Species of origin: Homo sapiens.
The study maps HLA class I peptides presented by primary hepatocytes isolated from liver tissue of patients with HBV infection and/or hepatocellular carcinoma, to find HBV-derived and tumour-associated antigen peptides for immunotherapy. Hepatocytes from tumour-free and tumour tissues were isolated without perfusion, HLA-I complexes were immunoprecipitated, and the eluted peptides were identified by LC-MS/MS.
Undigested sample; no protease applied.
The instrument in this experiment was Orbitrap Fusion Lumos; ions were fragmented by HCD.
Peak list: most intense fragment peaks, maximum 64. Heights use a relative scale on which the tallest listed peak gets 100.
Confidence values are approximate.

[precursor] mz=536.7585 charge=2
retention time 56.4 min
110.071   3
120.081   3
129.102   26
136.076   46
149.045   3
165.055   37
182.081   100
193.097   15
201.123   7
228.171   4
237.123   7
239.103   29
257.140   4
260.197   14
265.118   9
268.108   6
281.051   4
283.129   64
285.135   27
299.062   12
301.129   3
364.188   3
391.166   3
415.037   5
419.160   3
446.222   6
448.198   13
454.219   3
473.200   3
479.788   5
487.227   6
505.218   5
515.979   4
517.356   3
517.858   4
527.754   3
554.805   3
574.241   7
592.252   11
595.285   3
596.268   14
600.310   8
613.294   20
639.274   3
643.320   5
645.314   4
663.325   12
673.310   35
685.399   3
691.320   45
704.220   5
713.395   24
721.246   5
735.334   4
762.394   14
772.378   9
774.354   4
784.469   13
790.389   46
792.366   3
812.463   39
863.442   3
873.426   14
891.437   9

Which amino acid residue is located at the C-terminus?
Tyrosine, i.e. Y.

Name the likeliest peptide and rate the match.
- FHYGSVVTY, very high

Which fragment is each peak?
110.071 immonium H; 120.081 immonium F; 136.076 immonium Y; 182.081 y(1); 201.123 internal VT; 257.140 a(2); 265.118 y(2)-H2O; 283.129 y(2); 285.135 b(2); 301.129 internal HY; 364.188 y(3)-H2O; 446.222 b(8)^2; 448.198 b(3); 454.219 y(8)-H2O^2; 505.218 b(4); 527.754 precursor-H2O^2; 574.241 b(5)-H2O; 592.252 b(5); 663.325 a(6); 673.310 b(6)-H2O; 691.320 b(6); 762.394 a(7); 772.378 b(7)-H2O; 790.389 b(7); 863.442 a(8); 873.426 b(8)-H2O; 891.437 b(8)
Probable co-eluting peptide: RQSDLLVKL, 2+, precursor 536.33. Ions: 260.197 y(2); 487.227 b(4); 600.310 b(5); 713.395 b(6); 812.463 b(7)